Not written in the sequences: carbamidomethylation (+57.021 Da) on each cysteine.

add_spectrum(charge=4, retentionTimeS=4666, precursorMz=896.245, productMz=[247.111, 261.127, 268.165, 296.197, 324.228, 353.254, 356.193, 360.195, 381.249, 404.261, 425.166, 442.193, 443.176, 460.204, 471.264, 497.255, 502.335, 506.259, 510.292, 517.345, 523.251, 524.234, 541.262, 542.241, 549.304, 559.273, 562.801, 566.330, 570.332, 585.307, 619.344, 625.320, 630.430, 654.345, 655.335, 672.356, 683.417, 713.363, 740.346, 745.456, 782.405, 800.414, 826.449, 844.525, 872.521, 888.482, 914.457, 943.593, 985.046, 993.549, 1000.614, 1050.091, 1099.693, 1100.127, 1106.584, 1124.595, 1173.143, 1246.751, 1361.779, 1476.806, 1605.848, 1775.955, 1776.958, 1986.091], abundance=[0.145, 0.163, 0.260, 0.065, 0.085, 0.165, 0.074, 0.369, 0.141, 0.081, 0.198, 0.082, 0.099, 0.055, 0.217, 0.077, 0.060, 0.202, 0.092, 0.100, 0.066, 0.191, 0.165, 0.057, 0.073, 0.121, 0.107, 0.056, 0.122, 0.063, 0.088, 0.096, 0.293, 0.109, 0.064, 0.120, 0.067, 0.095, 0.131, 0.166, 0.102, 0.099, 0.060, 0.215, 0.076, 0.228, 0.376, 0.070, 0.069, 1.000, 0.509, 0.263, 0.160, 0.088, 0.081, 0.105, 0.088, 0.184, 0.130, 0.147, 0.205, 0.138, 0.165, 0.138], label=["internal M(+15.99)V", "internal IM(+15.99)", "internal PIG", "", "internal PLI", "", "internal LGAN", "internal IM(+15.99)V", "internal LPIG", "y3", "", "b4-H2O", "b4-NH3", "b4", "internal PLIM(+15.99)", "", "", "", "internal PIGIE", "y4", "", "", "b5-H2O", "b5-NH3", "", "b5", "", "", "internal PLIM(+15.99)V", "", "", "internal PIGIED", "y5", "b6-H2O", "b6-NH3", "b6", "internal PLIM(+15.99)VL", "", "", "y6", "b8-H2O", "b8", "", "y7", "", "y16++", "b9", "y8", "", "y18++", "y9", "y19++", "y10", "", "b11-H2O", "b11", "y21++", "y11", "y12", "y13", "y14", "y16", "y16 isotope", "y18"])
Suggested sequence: QTETVLGANPLIM(+15.99)VLPIGIEDDFVGVVDLLTRK [near certain]
Molecular formula: C161H269N39O50S
Calculated monoisotopic mass: 3580.9426 Da
Share of listed intensity explained: 80%
Bond coverage: 22 of 32
Species: Aliivibrio salmonicida
Neutral mass: 3580.951 Da
Order not fixed by the main ion series: Q1-T4, G7-A8, P10-L11, M13-V14, P16-I17, G18-I19, T31-K33

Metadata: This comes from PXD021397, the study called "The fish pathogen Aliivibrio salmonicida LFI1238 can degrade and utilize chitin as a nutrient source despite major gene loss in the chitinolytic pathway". Taxonomy: Aliivibrio salmonicida LFI1238. Sample conditions: strain: LFI1238; medium: minimal medium with 1% beta-chitin as sole carbon source; time: mid-exponential phase. Proteins were cut into peptides with trypsin. The spectra come from Q Exactive, and fragmentation was by HCD.